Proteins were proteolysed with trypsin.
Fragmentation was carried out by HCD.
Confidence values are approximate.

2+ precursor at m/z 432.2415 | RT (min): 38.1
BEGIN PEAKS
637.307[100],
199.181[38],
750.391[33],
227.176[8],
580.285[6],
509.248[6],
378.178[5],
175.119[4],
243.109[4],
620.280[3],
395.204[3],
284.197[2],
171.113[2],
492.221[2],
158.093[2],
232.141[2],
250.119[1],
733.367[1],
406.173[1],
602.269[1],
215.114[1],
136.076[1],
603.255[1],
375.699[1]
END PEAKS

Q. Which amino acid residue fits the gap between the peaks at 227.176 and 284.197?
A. Gap 57.021: glycine (G), residue mass 57.021.

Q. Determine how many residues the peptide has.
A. Number of residues: 8.

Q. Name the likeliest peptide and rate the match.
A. ILGANYGR, very high

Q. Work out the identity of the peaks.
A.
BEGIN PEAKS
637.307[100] y6,
199.181[38] a2,
750.391[33] y7,
227.176[8] b2,
580.285[6] y5,
509.248[6] y4,
378.178[5] y3-NH3,
175.119[4] y1,
243.109[4] int(GAN),
620.280[3] y6-NH3,
395.204[3] y3,
284.197[2] b3,
171.113[2] int(LG),
492.221[2] y4-NH3,
158.093[2] y1-NH3,
232.141[2] y2,
250.119[1] unknown,
733.367[1] y7-NH3,
406.173[1] int(GANY),
602.269[1] unknown,
215.114[1] y2-NH3,
136.076[1] imm. Y,
603.255[1] unknown,
375.699[1] y7++
END PEAKS

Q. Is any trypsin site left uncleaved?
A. None.

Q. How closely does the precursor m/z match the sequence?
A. The m/z should be 432.2403 in theory, so the error is +2.7 ppm.

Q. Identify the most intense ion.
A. The peak at m/z 637.307 is assigned to y6, which represents the last 6 residues (GANYGR), charge 1+.